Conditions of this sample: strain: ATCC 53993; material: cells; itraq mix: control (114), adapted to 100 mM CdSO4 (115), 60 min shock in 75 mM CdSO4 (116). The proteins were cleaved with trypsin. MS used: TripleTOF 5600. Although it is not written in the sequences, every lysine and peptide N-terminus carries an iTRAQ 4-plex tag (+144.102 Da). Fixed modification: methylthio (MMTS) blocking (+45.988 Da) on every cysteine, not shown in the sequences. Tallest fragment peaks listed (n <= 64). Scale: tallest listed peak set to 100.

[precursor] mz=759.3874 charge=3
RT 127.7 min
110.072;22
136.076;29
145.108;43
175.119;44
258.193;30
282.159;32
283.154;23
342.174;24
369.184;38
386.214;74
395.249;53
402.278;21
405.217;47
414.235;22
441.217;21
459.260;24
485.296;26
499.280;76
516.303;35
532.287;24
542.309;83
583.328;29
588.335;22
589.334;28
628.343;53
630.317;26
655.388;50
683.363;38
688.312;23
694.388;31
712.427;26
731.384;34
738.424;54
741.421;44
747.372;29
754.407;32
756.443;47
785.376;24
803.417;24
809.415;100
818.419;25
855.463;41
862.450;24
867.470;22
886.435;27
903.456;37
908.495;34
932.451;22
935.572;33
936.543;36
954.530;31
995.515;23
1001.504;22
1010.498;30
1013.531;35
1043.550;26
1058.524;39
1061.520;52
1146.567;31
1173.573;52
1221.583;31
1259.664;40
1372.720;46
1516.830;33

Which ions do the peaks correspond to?
175.119 y1 +R, 386.214 y4 +PGG, 628.343 y6 +EL, 741.421 y7 +L, 1001.504 y9 +EM, 1058.524 y10 +G, 1221.583 y11 +Y, 258.193 b1 +I, 395.249 b2 +H, 694.388 b5 +GLE, 809.415 b6 +D, 405.217 b6++, 908.495 b7 +V, 369.184 y4-NH3, 932.451 y17-H2O++, 110.072 imm. H, 136.076 imm. Y, 145.108 whole tag

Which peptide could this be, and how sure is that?
IHGLEDVM(+15.99)YGEMLELPGGR 90%